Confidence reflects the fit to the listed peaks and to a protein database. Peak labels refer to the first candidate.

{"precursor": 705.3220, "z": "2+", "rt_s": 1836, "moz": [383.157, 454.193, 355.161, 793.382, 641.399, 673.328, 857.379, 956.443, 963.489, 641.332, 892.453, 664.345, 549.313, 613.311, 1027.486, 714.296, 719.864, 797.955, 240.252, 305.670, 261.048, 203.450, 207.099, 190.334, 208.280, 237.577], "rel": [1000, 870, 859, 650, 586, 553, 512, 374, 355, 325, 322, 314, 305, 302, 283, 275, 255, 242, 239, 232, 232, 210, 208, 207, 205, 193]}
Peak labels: 613.311 (y4); 857.379 (y6 +ED); 956.443 (y7 +V); 1027.486 (y8 +A); 383.157 (b4); 454.193 (b5 +A); 549.313 (y4-CH4SO); 793.382 (y6-CH4SO); 892.453 (y7-CH4SO); 963.489 (y8-CH4SO); 355.161 (a4)
Peptide matches:
1) [Gln->pyro-Glu]-QGDVAVEDYM[Oxidation]RK (0.90)
Molecular formula: C59H92N16O22S
Precursor error: +0.1 ppm
Explained intensity: 58%
Bonds covered: 4 of 11
From protein: Glutamate--tRNA ligase (gltX, Q9F724)

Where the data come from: The sample material stems from Chlorobaculum tepidum TLS. Sample details: material: extracellular sulfur globules; time: 20 hours post incubation. The proteins underwent trypsin digestion. These are HCD spectra.